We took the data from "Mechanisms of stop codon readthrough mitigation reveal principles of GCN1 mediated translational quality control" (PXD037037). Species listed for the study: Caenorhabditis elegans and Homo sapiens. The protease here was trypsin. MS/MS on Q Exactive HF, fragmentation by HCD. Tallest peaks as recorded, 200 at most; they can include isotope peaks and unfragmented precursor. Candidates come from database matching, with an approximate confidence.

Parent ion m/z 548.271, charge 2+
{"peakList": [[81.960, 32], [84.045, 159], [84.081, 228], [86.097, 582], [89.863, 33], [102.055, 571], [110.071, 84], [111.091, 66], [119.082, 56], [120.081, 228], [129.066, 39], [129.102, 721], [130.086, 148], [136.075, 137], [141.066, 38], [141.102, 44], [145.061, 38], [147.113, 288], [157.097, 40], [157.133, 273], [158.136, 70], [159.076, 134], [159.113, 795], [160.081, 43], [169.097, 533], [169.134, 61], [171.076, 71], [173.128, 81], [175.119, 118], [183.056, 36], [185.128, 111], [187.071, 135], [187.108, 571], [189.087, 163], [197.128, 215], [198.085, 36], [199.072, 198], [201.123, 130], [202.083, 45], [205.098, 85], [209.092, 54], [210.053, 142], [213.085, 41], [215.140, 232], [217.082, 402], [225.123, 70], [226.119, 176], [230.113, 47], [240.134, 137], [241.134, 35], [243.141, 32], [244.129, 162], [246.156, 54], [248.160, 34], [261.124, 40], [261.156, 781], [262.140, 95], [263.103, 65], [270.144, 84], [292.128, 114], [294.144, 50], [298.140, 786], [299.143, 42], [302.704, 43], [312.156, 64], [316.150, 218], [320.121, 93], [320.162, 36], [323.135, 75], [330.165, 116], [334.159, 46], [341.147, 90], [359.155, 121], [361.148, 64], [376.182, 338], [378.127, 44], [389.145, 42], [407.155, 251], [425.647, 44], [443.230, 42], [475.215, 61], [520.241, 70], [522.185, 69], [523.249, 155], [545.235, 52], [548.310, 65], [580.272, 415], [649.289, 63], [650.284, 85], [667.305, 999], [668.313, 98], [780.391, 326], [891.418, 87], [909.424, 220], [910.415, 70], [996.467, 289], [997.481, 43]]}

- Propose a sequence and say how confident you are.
  VSEISGFDNK, 99%

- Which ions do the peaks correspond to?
  y6 = 667.305; a2 = 159.113; b3-H2O = 298.140; y2 = 261.156; y1-H2O = 129.102; imm(L/I) = 86.097; imm(E) = 102.055; b2 = 187.108; b2-H2O = 169.097; y5 = 580.272; internal SE = 217.082; y3 = 376.182; y7 = 780.391; y9 = 996.467; y1 = 147.113; internal SGFD = 407.155; imm(K-NH3) = 84.081; imm(F) = 120.081; y8 = 909.424; b3 = 316.150; internal SE-H2O = 199.072; internal SE-CO = 189.087; y2-NH3 = 244.129; imm(E-H2O) = 84.045; y4 = 523.249; y1-NH3 = 130.086; internal IS = 201.123; y3-NH3 = 359.155; internal SEI = 330.165; internal SGF = 292.128; y6 iso1 = 668.313; internal GFD = 320.121; y8-H2O = 891.418; internal GF = 205.098; y6-NH3 = 650.284; internal IS-CO = 173.128; internal FD = 263.103; internal SEI-H2O = 312.156; y6-H2O = 649.289; y6²⁺ = 334.159; b3-H2O iso1 = 299.143; internal SG = 145.061

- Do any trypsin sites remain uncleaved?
  None were missed.

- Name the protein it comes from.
  Putative phospholipase B-like 3 (Y54F10AM.8, Q9BL07, Caenorhabditis elegans), residues 415 to 424.

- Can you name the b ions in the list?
  b2 and b3.

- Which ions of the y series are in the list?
  y1, y2, y3, y4, y5, y6, y7, y8 and y9.